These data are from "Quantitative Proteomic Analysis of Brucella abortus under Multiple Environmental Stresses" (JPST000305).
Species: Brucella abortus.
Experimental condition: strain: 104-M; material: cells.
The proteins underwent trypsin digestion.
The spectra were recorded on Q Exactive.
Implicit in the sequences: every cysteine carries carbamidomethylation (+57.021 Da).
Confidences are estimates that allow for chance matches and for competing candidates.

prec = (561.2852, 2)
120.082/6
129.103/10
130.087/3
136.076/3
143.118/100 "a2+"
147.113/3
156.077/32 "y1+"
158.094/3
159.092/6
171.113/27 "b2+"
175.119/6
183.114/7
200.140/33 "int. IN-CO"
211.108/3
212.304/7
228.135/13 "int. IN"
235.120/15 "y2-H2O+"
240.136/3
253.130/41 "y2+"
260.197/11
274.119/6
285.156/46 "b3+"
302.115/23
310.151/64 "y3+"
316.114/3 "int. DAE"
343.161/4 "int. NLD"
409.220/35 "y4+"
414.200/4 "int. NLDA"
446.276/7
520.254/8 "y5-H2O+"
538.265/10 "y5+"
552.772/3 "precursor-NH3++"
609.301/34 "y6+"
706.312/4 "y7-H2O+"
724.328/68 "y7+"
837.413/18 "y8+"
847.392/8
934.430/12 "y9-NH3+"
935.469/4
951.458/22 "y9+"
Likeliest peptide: GINLDAEVGPH (prob. 99%)
Error: +4.1 ppm
Matched intensity: 83%
Backbone bonds with an ion: 9 of 10
Protein match: D-3-phosphoglycerate dehydrogenase (serA-1, Q57BJ5)
Protein positions: 445-455
Measured neutral mass: 1120.556 Da
Termini: one end was not made by the enzyme